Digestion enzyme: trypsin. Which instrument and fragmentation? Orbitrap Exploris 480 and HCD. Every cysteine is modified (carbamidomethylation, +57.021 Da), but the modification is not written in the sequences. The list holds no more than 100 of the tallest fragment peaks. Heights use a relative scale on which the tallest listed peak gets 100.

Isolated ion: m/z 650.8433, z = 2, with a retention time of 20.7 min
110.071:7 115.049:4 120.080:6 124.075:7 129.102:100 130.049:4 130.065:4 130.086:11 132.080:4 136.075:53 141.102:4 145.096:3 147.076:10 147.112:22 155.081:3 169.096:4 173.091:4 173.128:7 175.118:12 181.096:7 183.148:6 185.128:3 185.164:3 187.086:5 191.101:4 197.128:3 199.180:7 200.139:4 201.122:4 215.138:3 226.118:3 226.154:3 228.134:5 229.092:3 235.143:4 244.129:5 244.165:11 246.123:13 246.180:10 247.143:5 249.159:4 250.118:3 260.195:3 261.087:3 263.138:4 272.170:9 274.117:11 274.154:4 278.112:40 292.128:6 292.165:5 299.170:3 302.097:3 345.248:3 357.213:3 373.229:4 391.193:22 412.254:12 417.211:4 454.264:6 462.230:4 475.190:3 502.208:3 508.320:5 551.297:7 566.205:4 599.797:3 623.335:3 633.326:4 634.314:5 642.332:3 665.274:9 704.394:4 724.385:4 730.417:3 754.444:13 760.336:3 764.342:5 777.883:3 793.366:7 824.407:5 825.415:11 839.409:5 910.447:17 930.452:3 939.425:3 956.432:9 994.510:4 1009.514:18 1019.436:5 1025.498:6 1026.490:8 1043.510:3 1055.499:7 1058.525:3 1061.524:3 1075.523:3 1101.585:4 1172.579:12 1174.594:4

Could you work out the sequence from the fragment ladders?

The uncharged mass of the precursor at m/z 650.8433 (2+) is 1299.672 Da.

Starting from water plus a proton (19.018), the y series reads from the C-terminus:
y1 147.112: +128.094 = K
y2 246.180: +99.068 = V
y3 345.248: +99.068 = V
y5 623.335: +278.087 = tentatively D + Y, or M + M(+15.99), order unknown
y6 724.385: +101.050 = T
y7 839.409: +115.024 = D
y8 910.447: +71.038 = A
y9 1009.514: +99.067 = V
y10 1172.579: +163.065 = Y
Step from the last y ion to MH+: 128.10 = K

We read the b series from the N-terminus, starting from a proton (1.007):
b2 292.165: +291.158 = tentatively K + Y, order unknown
b? 793.366: +501.201 = a gap that this step does not resolve
b? 956.432: +163.066 = Y
b? 1055.499: +99.067 = V
Subtract the last b ion from the whole peptide (MH+, less water): 227.17 = tentatively K + V, order unknown

Given the precursor mass, the b ion at 793.366 and the y ion at 623.335 break bonds that are 115.01 apart: D

Peptide match KYVADTDYVVK; calc. mass 1299.671 Da.

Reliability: confident
Fragment matches: 147.11 y1 | 246.18 y2 | 345.25 y3 | 623.34 y5 | 724.39 y6 | 839.41 y7 | 910.45 y8 | 1009.51 y9 | 1172.58 y10 | 292.17 b2 | 793.37 b7 | 956.43 b8 | 1055.50 b9 | 129.10 y1-H2O | 130.09 y1-NH3 | 274.15 b2-H2O | 642.33 p-NH3(2+) | 136.08 imm(Y)